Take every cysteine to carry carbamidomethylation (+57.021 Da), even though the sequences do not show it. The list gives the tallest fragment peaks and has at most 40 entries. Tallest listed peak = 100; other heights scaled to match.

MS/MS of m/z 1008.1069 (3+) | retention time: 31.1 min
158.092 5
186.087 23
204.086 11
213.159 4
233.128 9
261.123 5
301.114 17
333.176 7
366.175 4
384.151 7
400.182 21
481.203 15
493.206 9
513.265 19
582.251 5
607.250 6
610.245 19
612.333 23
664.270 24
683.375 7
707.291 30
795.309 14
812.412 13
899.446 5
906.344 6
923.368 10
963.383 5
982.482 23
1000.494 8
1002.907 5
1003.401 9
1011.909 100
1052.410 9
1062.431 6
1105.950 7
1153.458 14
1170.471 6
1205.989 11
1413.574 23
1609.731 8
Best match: NADVLVAESTPPGNDEPYTEQMGNCGEK (prob. 99%)
PTMs: only the fixed ones | Calculated mass: 3021.2968 Da | Bond coverage: 19 of 27
Fragment annotation: 333.176: y3, 493.206: y4, 607.250: y5, 664.270: y6, 795.309: y7, 923.368: y8, 1052.410: y9, 1153.458: y10, 1413.574: y12, 707.291: y12²⁺, 963.383: y17²⁺, 1011.909: y18²⁺, 1062.431: y19²⁺, 1105.950: y20²⁺, 1170.471: y21²⁺, 1205.989: y22²⁺, 186.087: b2, 301.114: b3, 400.182: b4, 513.265: b5, 612.333: b6, 683.375: b7, 812.412: b8, 899.446: b9, 1000.494: b10, 1609.731: b16, 906.344: y8-NH3, 1002.907: y18-H2O²⁺, 1003.401: y18-NH3²⁺, 982.482: b10-H2O, 158.092: a2, 213.159: int. VL, 233.128: int. PY-CO, 261.123: int. PY, 366.175: int. PPGN, 384.151: int. PGND, 481.203: int. PPGND, 610.245: int. PPGNDE

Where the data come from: Digestion was done with trypsin. The method of fragmentation was HCD.